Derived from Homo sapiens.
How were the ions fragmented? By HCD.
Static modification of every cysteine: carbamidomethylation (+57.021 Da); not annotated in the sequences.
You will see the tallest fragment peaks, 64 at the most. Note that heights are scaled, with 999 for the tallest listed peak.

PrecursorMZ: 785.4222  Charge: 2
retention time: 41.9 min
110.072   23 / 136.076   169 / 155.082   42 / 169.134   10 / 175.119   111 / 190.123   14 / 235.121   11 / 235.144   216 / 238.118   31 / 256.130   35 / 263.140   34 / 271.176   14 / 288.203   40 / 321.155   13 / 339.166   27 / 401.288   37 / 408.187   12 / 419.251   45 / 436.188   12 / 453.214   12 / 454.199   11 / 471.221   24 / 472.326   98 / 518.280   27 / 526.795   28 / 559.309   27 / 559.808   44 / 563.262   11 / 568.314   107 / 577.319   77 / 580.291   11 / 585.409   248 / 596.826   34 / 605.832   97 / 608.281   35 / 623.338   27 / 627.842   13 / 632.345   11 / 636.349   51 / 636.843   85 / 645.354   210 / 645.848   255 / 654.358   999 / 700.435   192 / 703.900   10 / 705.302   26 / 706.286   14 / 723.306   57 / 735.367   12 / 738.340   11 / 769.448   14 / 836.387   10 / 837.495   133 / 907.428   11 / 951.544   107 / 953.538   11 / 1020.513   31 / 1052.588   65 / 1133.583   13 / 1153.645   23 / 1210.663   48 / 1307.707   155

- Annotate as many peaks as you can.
  imm. H: 110.072
imm. Y: 136.076
int(PG): 155.082
y1: 175.119
a2: 235.144
int(PGT-18): 238.118
int(PGT): 256.130
b2: 263.140
y2-17: 271.176
y2: 288.203
y3: 401.288
y7(2+): 419.251
int(PGTTN): 471.221
y4: 472.326
y9-17(2+): 518.280
y9(2+): 526.795
y10-18(2+): 568.314
y10(2+): 577.319
y5: 585.409
y11-18(2+): 596.826
y11(2+): 605.832
int(PGTTNH): 608.281
y12-18(2+): 645.354
y12-17(2+): 645.848
y12(2+): 654.358
y6: 700.435
y13(2+): 703.900
y7: 837.495
y8: 951.544
y9: 1052.588
y10: 1153.645
y11: 1210.663
y12: 1307.707

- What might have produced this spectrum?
  YVPGTTNHDIALLR - 0.99

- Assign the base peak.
  m/z 654.358 is due to y12(2+), that is, the last 12 residues (PGTTNHDIALLR), charge 2+.

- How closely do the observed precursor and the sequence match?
  Theoretical m/z = 785.4228, thus error = -0.8 ppm.

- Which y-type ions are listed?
  y1, y2, y3, y4, y5, y6, y7, y8, y9, y10, y11, y12 and y13.

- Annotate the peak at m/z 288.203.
  At m/z 288.203: y2, corresponding to the last 2 residues (LR), charge 1+.